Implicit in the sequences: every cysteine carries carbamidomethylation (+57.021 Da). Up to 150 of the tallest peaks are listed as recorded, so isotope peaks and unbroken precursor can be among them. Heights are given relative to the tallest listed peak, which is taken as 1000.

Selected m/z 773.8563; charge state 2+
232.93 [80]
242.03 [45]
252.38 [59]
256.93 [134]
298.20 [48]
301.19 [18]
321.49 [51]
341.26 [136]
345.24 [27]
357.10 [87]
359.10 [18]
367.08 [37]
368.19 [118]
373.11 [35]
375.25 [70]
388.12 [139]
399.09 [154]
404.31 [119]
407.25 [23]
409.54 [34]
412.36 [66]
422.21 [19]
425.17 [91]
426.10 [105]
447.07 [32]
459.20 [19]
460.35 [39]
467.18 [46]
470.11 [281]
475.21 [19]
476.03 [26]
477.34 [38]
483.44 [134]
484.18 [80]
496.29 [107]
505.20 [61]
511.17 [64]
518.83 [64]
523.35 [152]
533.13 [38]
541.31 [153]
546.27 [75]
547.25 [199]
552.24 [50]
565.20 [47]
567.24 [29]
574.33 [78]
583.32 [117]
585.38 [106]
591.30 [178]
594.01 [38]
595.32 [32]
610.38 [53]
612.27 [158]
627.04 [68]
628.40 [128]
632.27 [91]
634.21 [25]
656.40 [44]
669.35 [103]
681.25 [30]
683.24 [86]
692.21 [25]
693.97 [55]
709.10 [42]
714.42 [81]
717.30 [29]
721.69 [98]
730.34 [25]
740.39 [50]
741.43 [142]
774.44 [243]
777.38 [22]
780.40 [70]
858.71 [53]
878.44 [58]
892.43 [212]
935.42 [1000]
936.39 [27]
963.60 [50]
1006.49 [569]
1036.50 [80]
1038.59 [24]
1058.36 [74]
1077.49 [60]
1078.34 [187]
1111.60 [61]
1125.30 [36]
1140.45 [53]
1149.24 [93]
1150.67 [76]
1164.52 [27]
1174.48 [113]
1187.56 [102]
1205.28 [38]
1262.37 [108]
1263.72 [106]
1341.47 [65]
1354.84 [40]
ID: AAAAGGAAAGEDETGAEK (99%)
Formula: C61H99N19O28 | Monoisotopic mass: 1545.6907 Da | Share of listed intensity explained: 36% | Backbone bonds with an ion: 9 of 17 | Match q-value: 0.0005 | From protein: Branchpoint-bridging protein (CGC20_19440, A0A3Q8IJ64) | Location: 247-264
Identified fragments: {"399.09": "b6", "404.31": "y4", "470.11": "b7", "505.20": "y5", "523.35": "b8-H2O", "541.31": "b8", "612.27": "b9", "634.21": "y6", "669.35": "b10", "780.40": "b11-H2O", "878.44": "y8", "935.42": "y9", "936.39": "y9 M+1", "1006.49": "y10", "1077.49": "y11", "1187.56": "y13-H2O", "1262.37": "y14"}

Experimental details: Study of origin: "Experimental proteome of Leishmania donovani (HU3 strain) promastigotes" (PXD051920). Organism: Leishmania donovani. Enzyme used for proteolysis: trypsin. Source instrument: LTQ Orbitrap Velos. The fragment scans are low resolution (about ±0.5 m/z).